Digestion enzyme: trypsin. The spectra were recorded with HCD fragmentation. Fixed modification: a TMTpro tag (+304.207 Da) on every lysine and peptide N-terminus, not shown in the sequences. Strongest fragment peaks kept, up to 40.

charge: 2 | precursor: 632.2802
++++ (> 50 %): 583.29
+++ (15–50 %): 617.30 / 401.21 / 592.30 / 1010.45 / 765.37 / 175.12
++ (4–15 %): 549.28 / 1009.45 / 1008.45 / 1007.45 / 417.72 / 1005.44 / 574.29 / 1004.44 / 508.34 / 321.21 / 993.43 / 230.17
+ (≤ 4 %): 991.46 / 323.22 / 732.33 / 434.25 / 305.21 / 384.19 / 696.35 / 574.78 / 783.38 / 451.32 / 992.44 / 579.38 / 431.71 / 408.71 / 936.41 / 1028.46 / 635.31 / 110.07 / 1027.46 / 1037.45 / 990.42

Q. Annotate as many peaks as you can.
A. y1 +R (175.12), y3 +PE (401.21), b1 +E (434.25), b2 +D (549.28), b3 +F (696.35), y3-17 (384.19), y5-98 (617.30), y6-98 (732.33), b4-98 (765.37), b6-98 (991.46), prec-98^2 (583.29), whole tag (305.21)

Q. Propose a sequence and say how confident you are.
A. EDFS[+79.9663]PER
ID confidence: high